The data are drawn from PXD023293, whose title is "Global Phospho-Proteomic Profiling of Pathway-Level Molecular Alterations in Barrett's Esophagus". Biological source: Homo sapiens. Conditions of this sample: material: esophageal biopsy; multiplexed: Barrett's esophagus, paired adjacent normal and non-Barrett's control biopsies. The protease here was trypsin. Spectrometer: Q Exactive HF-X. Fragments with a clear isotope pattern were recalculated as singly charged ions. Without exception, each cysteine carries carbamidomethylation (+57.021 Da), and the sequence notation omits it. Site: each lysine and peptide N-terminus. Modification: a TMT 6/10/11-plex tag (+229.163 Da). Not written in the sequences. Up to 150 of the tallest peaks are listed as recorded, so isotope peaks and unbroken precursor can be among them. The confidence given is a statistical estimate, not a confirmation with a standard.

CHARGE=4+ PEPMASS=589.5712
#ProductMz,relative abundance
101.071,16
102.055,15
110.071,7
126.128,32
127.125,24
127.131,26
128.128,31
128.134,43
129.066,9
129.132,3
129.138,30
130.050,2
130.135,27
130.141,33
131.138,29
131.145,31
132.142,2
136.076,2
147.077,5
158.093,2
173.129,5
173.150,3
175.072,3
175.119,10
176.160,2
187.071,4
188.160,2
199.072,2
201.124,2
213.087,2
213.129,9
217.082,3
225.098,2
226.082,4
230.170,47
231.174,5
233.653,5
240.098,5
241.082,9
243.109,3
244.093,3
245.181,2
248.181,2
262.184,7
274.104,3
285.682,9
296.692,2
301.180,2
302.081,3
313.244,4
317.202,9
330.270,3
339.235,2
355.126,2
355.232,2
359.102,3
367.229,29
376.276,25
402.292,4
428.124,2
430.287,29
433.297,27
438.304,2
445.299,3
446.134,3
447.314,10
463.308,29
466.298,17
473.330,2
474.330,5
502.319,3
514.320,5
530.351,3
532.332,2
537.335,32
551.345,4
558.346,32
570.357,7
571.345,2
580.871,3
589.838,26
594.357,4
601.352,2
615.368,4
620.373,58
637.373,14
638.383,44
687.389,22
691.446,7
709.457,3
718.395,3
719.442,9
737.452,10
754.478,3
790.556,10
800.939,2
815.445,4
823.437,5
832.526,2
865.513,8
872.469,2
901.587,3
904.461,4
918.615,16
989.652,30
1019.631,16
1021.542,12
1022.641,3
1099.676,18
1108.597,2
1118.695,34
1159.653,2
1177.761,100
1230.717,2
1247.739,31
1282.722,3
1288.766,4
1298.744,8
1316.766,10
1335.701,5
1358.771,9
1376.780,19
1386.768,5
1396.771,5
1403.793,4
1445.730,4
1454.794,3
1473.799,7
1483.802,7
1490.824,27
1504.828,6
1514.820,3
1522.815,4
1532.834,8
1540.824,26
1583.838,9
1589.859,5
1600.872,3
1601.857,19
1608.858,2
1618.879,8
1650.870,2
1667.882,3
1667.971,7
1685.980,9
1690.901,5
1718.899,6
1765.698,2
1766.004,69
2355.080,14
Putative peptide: SLQEQGSKSEGESSSK
Posterior probability: 0.99
Mods: only the fixed ones
Matched intensity: 41%
Cleavages seen: 14 of 15
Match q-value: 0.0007
Species: Homo sapiens
Order not fixed by the main ion series: none
Assigned peaks: 230.170 = intact tag; 128.134 = tag reporter; 130.141 = tag reporter; 558.346 = b3+; 126.128 = tag reporter; 131.145 = tag reporter; 128.128 = tag reporter; 129.138 = tag reporter; 463.308 = y2+; 131.138 = tag reporter; 430.287 = b2+; 130.135 = tag reporter; 127.131 = tag reporter; 1540.824 = y11+; 376.276 = y1+; 127.125 = tag reporter; 687.389 = b4+; 101.071 = imm Q; 102.055 = imm E; 637.373 = y4+; 1316.766 = b8+; 317.202 = b1+; 1532.834 = b10+; 1298.744 = b8-H2O+; 1483.802 = y10+; 1718.899 = b12+; 823.437 = y6+; 1396.771 = y9+; 1690.901 = a12+; 231.174 = intact tag iso1; 1589.859 = b11+; 1386.768 = b9-NH3+; 815.445 = b5+; 402.292 = a2+; 1522.815 = y11-H2O+; 1288.766 = a8+; 1403.793 = b9+; 502.319 = internal GSK; 530.351 = a3+; 1514.820 = b10-H2O+; 445.299 = y2-H2O+; 129.132 = tag reporter; 274.104 = internal SEG; 872.469 = b6+; 1650.870 = y12-H2O+; 532.332 = y3-H2O+; 132.142 = tag reporter iso1